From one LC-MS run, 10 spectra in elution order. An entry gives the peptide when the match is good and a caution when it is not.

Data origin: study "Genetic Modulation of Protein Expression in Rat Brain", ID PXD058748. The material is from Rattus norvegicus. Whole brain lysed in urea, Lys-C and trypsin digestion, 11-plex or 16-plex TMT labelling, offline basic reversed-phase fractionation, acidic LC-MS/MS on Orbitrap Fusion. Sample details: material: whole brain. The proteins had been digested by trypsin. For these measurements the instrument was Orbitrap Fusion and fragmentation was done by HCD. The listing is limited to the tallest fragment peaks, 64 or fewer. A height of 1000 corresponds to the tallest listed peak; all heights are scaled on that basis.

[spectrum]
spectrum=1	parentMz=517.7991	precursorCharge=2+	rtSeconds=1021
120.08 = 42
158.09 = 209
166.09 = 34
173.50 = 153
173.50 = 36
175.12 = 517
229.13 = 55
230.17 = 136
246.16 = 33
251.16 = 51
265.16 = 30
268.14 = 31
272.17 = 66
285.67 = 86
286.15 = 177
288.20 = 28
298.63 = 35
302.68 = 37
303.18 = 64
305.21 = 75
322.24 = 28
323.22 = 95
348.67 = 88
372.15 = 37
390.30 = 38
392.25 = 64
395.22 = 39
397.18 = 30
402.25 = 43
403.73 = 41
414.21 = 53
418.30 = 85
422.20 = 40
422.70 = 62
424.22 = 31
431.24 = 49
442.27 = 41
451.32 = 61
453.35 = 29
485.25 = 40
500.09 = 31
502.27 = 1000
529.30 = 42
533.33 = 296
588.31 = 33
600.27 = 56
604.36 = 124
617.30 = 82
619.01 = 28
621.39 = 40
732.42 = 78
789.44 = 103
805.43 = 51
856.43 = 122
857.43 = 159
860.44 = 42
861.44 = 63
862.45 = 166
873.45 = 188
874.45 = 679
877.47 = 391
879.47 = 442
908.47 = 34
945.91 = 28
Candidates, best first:
1. [TMTpro]-LDAQGAR, probability 0.95
Modified residues: a TMTpro tag on the N-terminus
Formula: C37[13C]7H76N12[15N]2O14
From protein: Pyruvate dehydrogenase phosphatase regulatory subunit, mitochondrial (Pdpr, A0A8I5ZQQ3)
Precursor neutral mass: 1033.584 Da
What each peak is: 175.12 y1 +R; 246.16 y2 +A; 303.18 y3 +G; 431.24 y4 +Q; 502.27 y5 +A; 617.30 y6 +D; 418.30 b1 +[TMTpro]-L; 533.33 b2 +D; 604.36 b3 +A; 732.42 b4 +Q; 789.44 b5 +G; 158.09 y1-NH3; 229.13 y2-NH3; 286.15 y3-NH3; 414.21 y4-NH3; 485.25 y5-NH3; 600.27 y6-NH3; 390.30 a1; 372.15 DAQG internal; 305.21 intact tag

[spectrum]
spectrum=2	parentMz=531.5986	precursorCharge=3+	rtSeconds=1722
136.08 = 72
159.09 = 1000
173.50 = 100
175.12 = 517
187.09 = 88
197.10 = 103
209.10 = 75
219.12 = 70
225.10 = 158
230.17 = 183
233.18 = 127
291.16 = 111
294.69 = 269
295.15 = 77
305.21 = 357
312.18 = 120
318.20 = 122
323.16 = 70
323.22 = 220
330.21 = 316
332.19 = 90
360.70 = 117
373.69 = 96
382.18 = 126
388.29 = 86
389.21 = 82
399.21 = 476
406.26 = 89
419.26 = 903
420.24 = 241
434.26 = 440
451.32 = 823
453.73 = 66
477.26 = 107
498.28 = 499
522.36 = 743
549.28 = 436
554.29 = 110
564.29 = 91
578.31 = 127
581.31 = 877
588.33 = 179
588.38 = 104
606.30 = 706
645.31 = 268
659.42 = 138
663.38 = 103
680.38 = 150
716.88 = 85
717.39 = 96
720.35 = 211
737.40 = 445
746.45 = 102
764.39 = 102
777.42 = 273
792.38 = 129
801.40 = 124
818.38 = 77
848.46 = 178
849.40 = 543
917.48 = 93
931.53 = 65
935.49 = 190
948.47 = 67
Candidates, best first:
1. [TMTpro]-MGNHGVYMSHR, probability 0.40
2. none of these, probability 0.60
Precursor neutral mass: 1591.774 Da
What each peak is: 175.12 y1 +R; 312.18 y2 +H; 399.21 y3 +S; 792.38 y6 +VYM; 849.40 y7 +G; 801.40 b5; 295.15 y2-NH3; 382.18 y3-NH3; 136.08 Y immonium; 305.21 intact tag

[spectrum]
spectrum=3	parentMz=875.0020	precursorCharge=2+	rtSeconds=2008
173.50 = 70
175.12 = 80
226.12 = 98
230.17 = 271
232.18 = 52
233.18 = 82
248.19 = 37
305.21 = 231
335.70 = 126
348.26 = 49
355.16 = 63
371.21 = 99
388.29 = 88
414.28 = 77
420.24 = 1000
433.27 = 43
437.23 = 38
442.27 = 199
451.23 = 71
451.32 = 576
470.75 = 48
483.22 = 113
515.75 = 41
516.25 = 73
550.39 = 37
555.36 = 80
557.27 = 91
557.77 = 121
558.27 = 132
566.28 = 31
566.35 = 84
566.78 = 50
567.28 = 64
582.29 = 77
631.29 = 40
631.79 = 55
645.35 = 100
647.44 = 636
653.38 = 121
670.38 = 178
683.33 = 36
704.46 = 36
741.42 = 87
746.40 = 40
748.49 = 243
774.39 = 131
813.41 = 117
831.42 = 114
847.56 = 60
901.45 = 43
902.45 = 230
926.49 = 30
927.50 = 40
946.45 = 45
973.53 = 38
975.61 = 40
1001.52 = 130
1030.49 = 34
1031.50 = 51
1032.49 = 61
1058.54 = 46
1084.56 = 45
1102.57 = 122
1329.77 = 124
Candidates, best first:
1. [TMTpro]-DPQEQVTPVK[TMTpro], probability 0.99
Modified residues: a TMTpro tag on the N-terminus and a TMTpro tag on K10
Formula: C65[13C]14H131N15[15N]4O24
From protein: Inositol 1,4,5-trisphosphate-gated calcium channel ITPR1 (Itpr1, P29994)
Precursor neutral mass: 1747.989 Da
What each peak is: 451.32 y1 +K[TMTpro]; 550.39 y2 +V; 647.44 y3 +P; 748.49 y4 +T; 847.56 y5 +V; 975.61 y6 +Q; 1329.77 y9 +PQE; 420.24 b1 +[TMTpro]-D; 645.35 b3 +PQ; 774.39 b4 +E; 902.45 b5 +Q; 1001.52 b6 +V; 1102.57 b7 +T; 1084.56 b7-H2O; 746.40 a4; 973.53 a6; 226.12 PQ internal; 355.16 PQE internal; 483.22 PQEQ internal; 582.29 PQEQV internal; 683.33 PQEQVT internal; 305.21 intact tag
Probably co-isolated: [TMTpro]-HLDAC[Carbamidomethyl]ETM[Oxidation]GNATAIC[Carbamidomethyl]SDK[TMTpro] [z=3] - 555.36 b2; 566.35 y2; 653.38 y3; 670.38 b3; 741.42 b4; 813.41 y4; 901.45 b5; 926.49 y5; 1030.49 b6

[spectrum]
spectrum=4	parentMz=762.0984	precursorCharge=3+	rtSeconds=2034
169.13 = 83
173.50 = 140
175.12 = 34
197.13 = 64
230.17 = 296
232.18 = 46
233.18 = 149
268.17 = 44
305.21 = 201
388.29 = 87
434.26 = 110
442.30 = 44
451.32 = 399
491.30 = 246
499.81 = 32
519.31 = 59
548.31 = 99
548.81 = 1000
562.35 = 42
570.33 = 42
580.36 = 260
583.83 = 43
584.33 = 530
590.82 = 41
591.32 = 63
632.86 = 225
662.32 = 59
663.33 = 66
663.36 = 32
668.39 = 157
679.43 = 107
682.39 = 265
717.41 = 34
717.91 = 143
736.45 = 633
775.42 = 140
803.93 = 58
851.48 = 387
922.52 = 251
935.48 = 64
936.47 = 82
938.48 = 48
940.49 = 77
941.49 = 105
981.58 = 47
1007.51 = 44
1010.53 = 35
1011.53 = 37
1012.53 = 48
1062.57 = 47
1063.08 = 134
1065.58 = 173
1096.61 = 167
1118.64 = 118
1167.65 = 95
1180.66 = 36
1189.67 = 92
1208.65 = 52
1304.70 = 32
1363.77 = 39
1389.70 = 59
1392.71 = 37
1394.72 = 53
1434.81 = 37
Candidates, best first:
1. [TMTpro]-EDK[TMTpro]DHATSLVEK[TMTpro], probability 0.70
2. none of these, probability 0.30
Precursor neutral mass: 2283.273 Da
What each peak is: 451.32 y1 +K[TMTpro]; 580.36 y2 +E; 679.43 y3 +V; 434.26 b1 +[TMTpro]-E; 981.58 b3 +DK[TMTpro]; 491.30 b3²⁺; 1096.61 b4 +D; 548.81 b4²⁺; 1304.70 b6 +HA; 562.35 y2-H2O; 663.36 DK[TMTpro]D internal; 305.21 intact tag
Probably co-isolated: [TMTpro]-EK[TMTpro]DDAPVADGVEK[TMTpro] [z=3] - 736.45 y4; 851.48 y5; 922.52 y6; 1118.64 y8; 1167.65 b5; 1189.67 y9; 1363.77 b7; 1434.81 b8

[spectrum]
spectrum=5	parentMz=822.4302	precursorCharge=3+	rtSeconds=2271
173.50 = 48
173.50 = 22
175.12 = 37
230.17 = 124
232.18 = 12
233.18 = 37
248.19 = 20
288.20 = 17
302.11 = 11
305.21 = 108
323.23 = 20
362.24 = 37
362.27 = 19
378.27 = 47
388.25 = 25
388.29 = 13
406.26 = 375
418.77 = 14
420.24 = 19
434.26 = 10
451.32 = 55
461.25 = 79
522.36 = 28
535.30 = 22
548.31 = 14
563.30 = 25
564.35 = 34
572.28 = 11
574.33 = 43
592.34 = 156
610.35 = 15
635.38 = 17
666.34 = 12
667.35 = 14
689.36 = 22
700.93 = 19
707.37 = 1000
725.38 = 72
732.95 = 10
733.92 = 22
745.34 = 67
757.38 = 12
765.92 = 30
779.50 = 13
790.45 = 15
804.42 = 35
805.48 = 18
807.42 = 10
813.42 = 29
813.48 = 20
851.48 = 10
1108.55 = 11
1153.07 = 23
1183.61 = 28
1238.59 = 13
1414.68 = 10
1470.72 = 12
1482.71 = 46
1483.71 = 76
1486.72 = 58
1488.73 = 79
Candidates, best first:
1. [TMTpro]-EEPPRDDAAVETAEEAK[TMTpro], probability 0.75
2. none of these, probability 0.25
Precursor neutral mass: 2464.269 Da
What each peak is: 451.32 y1 +K[TMTpro]; 522.36 y2 +A; 851.48 y5 +AEE; 434.26 b1 +[TMTpro]-E; 563.30 b2 +E; 572.28 b7²⁺; 757.38 b11²⁺; 406.26 a1; 535.30 a2; 305.21 intact tag

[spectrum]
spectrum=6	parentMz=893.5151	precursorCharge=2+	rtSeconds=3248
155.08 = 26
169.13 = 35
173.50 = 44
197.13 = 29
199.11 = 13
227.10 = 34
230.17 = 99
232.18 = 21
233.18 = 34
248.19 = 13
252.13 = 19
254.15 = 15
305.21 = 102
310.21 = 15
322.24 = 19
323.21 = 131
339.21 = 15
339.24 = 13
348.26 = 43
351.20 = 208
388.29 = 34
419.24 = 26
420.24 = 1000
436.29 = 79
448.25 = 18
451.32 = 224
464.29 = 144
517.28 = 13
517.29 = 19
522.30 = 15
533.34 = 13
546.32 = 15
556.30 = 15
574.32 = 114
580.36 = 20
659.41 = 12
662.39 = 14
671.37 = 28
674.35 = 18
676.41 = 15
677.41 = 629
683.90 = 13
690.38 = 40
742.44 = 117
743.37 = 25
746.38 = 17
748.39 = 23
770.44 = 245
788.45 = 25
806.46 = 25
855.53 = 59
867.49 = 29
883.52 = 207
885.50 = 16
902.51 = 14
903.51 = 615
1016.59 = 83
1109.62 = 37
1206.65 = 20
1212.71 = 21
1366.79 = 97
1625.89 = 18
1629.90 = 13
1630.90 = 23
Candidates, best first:
1. [TMTpro]-DPGPVIPEPEK[TMTpro], probability 0.99
Modified residues: a TMTpro tag on the N-terminus and a TMTpro tag on K11
Formula: C69[13C]14H134N14[15N]4O24
From protein: Microtubule-associated protein 6 (Map6, Q63560)
Precursor neutral mass: 1785.016 Da
What each peak is: 451.32 y1 +K[TMTpro]; 580.36 y2 +E; 677.41 y3 +P; 806.46 y4 +E; 903.51 y5 +P; 1016.59 y6 +I; 1212.71 y8 +PV; 1366.79 y10 +PG; 683.90 y10²⁺; 420.24 b1 +[TMTpro]-D; 517.29 b2 +P; 574.32 b3 +G; 671.37 b4 +P; 770.44 b5 +V; 883.52 b6 +I; 1109.62 b8 +PE; 659.41 y3-H2O; 788.45 y4-H2O; 885.50 y5-H2O; 556.30 b3-H2O; 546.32 a3; 742.44 a5; 855.53 a6; 155.08 PG internal; 169.13 PV-CO internal; 197.13 PV internal; 199.11 PE-CO internal; 227.10 PE internal; 252.13 PGP internal; 254.15 GPV internal; 310.21 PVI internal; 351.20 PGPV internal; 464.29 PGPVI internal; 305.21 intact tag

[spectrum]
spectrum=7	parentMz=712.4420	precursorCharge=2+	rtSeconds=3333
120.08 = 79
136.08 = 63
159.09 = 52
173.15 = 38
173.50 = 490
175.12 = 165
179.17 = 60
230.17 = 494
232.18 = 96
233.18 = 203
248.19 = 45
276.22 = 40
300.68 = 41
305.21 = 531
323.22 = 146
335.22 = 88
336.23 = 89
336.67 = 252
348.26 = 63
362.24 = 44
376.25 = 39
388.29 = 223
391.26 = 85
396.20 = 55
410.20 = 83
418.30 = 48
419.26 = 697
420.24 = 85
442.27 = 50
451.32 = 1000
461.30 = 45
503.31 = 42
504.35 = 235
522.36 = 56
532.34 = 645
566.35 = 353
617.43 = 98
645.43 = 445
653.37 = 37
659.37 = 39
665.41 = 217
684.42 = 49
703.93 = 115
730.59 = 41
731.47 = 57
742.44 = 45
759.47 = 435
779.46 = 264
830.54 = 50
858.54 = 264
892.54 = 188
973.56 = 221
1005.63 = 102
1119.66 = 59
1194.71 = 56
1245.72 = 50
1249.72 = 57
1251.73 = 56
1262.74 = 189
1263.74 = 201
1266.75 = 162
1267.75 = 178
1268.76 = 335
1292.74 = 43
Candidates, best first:
1. [TMTpro]-NLLNVDK[TMTpro], probability 0.85
2. none of these, probability 0.15
Modified residues: a TMTpro tag on the N-terminus and a TMTpro tag on K7
Formula: C51[13C]14H112N12[15N]4O18
From protein: Dedicator of cytokinesis 10 (Dock10, A0ABK0KZN9)
Precursor neutral mass: 1422.869 Da
What each peak is: 451.32 y1 +K[TMTpro]; 566.35 y2 +D; 665.41 y3 +V; 779.46 y4 +N; 892.54 y5 +L; 1005.63 y6 +L; 503.31 y6²⁺; 419.26 b1 +[TMTpro]-N; 532.34 b2 +L; 645.43 b3 +L; 759.47 b4 +N; 858.54 b5 +V; 973.56 b6 +D; 742.44 b4-NH3; 391.26 a1; 504.35 a2; 617.43 a3; 731.47 a4; 830.54 a5; 703.93 p-NH3²⁺; 305.21 intact tag

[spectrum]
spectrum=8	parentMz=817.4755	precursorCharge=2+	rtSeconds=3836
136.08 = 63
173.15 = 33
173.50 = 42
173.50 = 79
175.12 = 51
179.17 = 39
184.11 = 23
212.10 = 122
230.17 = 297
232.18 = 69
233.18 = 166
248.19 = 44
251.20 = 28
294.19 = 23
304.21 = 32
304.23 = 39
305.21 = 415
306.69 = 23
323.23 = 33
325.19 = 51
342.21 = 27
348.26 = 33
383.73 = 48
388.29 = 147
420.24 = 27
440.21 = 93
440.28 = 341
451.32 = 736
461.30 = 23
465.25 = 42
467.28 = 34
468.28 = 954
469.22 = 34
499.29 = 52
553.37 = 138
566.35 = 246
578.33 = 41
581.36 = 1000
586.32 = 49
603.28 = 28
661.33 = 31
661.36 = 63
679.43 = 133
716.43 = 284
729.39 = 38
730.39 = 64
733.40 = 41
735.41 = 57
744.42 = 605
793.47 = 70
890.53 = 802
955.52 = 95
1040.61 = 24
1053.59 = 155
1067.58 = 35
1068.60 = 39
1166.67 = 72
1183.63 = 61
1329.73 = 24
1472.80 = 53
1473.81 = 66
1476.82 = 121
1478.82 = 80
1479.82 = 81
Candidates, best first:
1. [TMTpro]-YLYPNIDK[TMTpro], probability 0.95
Modified residues: a TMTpro tag on the N-terminus and a TMTpro tag on K8
Formula: C65[13C]14H122N12[15N]4O20
Precursor neutral mass: 1632.936 Da
What each peak is: 451.32 y1 +K[TMTpro]; 566.35 y2 +D; 679.43 y3 +I; 793.47 y4 +N; 890.53 y5 +P; 1053.59 y6 +Y; 1166.67 y7 +L; 468.28 b1 +[TMTpro]-Y; 581.36 b2 +L; 744.42 b3 +Y; 955.52 b5 +PN; 1068.60 b6 +I; 1183.63 b7 +D; 440.28 a1; 553.37 a2; 716.43 a3; 1040.61 a6; 184.11 PN-CO internal; 212.10 PN internal; 325.19 PNI internal; 440.21 PNID internal; 136.08 Y immonium; 305.21 intact tag

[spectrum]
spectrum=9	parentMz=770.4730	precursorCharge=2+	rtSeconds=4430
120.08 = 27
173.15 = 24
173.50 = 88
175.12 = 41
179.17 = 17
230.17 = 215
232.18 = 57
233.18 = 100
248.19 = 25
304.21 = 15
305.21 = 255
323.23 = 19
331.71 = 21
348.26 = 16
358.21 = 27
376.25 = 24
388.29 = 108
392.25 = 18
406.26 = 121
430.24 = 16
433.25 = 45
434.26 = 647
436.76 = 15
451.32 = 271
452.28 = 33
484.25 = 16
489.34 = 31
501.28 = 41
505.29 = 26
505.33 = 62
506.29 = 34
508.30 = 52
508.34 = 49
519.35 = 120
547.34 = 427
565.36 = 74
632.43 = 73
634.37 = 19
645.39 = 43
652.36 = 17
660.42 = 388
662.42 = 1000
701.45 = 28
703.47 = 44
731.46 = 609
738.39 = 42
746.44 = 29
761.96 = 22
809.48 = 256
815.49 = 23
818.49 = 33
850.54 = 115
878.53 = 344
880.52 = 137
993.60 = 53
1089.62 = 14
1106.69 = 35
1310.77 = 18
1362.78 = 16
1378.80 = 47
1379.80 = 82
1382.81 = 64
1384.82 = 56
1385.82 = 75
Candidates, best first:
1. [TMTpro]-EILAFPNK[TMTpro], probability 0.98
Modified residues: a TMTpro tag on the N-terminus and a TMTpro tag on K8
Formula: C60[13C]14H120N12[15N]4O18
From protein: ATP-binding cassette, subfamily A (ABC1), member 8a (Abca8a, D3ZCF8)
Precursor neutral mass: 1538.931 Da
What each peak is: 451.32 y1 +K[TMTpro]; 565.36 y2 +N; 662.42 y3 +P; 809.48 y4 +F; 880.52 y5 +A; 993.60 y6 +L; 1106.69 y7 +I; 434.26 b1 +[TMTpro]-E; 547.34 b2 +I; 660.42 b3 +L; 731.46 b4 +A; 878.53 b5 +F; 1089.62 b7 +PN; 645.39 y3-NH3; 406.26 a1; 519.35 a2; 632.43 a3; 703.47 a4; 850.54 a5; 761.96 p-NH3²⁺; 120.08 F immonium; 305.21 intact tag

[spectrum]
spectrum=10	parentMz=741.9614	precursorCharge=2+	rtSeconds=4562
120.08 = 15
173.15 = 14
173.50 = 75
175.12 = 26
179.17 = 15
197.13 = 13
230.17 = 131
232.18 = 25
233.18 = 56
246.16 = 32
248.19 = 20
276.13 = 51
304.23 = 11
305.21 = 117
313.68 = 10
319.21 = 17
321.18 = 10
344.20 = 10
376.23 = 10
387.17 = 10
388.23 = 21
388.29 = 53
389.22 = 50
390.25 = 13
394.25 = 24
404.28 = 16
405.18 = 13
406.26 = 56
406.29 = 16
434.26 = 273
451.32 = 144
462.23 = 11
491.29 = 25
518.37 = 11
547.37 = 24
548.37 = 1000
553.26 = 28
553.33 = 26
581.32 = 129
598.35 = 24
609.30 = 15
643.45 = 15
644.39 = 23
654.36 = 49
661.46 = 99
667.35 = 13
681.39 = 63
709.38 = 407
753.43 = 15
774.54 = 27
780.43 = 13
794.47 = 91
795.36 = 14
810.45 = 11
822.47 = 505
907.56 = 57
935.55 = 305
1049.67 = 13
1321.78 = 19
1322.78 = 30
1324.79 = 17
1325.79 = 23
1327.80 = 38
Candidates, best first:
1. [TMTpro]-EFQLIPK[TMTpro], probability 0.85
2. none of these, probability 0.15
Modified residues: a TMTpro tag on the N-terminus and a TMTpro tag on K7
Formula: C58[13C]14H117N11[15N]4O17
Precursor neutral mass: 1481.908 Da
What each peak is: 451.32 y1 +K[TMTpro]; 548.37 y2 +P; 661.46 y3 +I; 774.54 y4 +L; 1049.67 y6 +FQ; 434.26 b1 +[TMTpro]-E; 581.32 b2 +F; 709.38 b3 +Q; 822.47 b4 +L; 935.55 b5 +I; 643.45 y3-H2O; 406.26 a1; 553.33 a2; 681.39 a3; 794.47 a4; 907.56 a5; 276.13 FQ internal; 389.22 FQL internal; 120.08 F immonium; 305.21 intact tag